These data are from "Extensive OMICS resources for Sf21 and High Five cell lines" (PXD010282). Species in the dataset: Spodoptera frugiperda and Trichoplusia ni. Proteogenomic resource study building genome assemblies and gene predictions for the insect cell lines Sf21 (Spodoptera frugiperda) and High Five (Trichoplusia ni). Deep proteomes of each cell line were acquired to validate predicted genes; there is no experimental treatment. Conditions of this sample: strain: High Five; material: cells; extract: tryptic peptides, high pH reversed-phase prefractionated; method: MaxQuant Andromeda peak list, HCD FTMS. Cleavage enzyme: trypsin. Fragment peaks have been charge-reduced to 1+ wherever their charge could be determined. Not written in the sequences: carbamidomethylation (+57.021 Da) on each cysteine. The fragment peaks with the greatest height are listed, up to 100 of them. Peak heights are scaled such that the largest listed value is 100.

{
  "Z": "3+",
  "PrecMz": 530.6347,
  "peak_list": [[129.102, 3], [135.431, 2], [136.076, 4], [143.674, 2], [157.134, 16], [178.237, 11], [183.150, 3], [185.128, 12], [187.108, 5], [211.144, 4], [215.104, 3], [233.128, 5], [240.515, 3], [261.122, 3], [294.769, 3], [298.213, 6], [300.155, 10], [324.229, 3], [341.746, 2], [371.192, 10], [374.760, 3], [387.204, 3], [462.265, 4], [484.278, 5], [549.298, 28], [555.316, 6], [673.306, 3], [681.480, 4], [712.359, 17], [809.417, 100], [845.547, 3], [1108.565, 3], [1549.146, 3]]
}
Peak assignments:
462.265,y4
549.298,y5 +S
712.359,y6 +Y
809.417,y7 +P
1108.565,y10 +DAL
185.128,b2 +AL
298.213,b3 +L
157.134,a2
183.150,int LP-28
211.144,int LP
233.128,int PY-28
261.122,int PY
300.155,int AID
371.192,int AIDA
136.076,Y immonium
Proposed peptide: ALLAIDALPYSSLSR (confidence 0.99)
Mods: none
Formula: C72H120N18O22
Calculated monoisotopic mass: 1588.8825 Da
Mass error: -0.1 ppm
Explained intensity: 77%
Bonds covered: 7 of 14
Protein's organism: Trichoplusia ni
Neutral mass: 1588.882 Da
Order not fixed by the main ion series: A1-L2, A4-I5, D6-L8, S12-R15